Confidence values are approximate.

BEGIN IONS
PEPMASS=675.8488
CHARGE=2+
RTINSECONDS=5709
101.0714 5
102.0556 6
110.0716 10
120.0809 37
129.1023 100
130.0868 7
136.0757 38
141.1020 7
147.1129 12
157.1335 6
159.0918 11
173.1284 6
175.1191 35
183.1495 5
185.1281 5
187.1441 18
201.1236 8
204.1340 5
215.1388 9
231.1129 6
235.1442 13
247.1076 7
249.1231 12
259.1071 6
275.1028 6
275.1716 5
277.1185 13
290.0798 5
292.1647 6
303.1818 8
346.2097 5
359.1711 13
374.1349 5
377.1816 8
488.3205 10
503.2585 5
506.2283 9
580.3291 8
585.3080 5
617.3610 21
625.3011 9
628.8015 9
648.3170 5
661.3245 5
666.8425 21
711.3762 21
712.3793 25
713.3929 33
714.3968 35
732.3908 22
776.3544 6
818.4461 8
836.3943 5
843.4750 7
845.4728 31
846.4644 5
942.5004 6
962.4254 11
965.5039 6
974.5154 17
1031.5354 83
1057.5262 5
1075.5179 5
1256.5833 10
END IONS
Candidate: [Formyl]-YKGELDESLLR, probable
Modifications: formylation on the N-terminus
Elemental formula: C59H95N15O21
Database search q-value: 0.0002
Protein: Myomesin-1 (Myom1, Q62234)
Protein positions: 353-363
Neutral mass: 1349.683 Da
Fragment ions:
- 175.12: y_1
- 488.32: y_4
- 617.36: y_5
- 732.39: y_6
- 845.47: y_7
- 974.52: y_8
- 1031.54: y_9
- 377.18: b_3
- 506.23: b_4
- 359.17: b_3-H2O
- 292.16: a_2
- 666.84: p-H2O^2
- 102.06: imm. E
- 136.08: imm. Y

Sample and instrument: Organism: Mus musculus. The sample: genotype: wild type; material: skeletal muscle; extract: integral membrane fraction (carbonate-extracted); time: adult. The sample was digested using trypsin.